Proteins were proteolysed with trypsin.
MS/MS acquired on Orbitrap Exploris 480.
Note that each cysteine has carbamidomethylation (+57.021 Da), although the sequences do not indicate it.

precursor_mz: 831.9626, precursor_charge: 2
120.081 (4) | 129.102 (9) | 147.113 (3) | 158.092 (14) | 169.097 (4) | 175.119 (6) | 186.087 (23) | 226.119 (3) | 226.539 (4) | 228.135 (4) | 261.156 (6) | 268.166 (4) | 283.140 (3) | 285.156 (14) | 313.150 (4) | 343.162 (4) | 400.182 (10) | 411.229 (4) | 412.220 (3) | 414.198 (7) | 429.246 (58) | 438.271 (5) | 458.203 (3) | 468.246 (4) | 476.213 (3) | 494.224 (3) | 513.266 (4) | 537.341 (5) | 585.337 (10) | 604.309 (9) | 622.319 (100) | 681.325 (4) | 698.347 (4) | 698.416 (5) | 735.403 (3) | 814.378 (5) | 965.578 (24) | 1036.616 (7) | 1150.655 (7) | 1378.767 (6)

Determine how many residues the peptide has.
The peptide is 17 residues long.

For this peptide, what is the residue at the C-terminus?
K = lysine.

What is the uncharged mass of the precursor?
The m/z less the proton mass (1.00728), all multiplied by 2, is 1661.911 Da.

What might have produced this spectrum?
NAVDLNAPAVIGVPANK
Conf.: high

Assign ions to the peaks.
147.113 -> y1 +K, 261.156 -> y2 +N, 429.246 -> y4 +PA, 585.337 -> y6 +GV, 698.416 -> y7 +I, 965.578 -> y10 +PAV, 1036.616 -> y11 +A, 1150.655 -> y12 +N, 1378.767 -> y14 +DL, 186.087 -> b2 +NA, 285.156 -> b3 +V, 400.182 -> b4 +D, 513.266 -> b5 +L, 698.347 -> b7 +NA, 129.102 -> y1-H2O, 412.220 -> y4-NH3, 681.325 -> b7-NH3, 158.092 -> a2, 169.097 -> internal AP, 228.135 -> internal LN, 268.166 -> internal PAV, 283.140 -> internal NAP, 343.162 -> internal DLN, 414.198 -> internal DLNA, 438.271 -> internal PAVIG, 537.341 -> internal PAVIGV

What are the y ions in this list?
y1, y2, y4, y6, y7, y10, y11, y12 and y14.

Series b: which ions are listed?
b2, b3, b4, b5 and b7.

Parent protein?
Carbohydrate ABC transporter substrate-binding protein, CUT1 family (Ferpe_1016, H9UC82), residues 360 to 376.

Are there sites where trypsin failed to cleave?
Missed cleavages: none.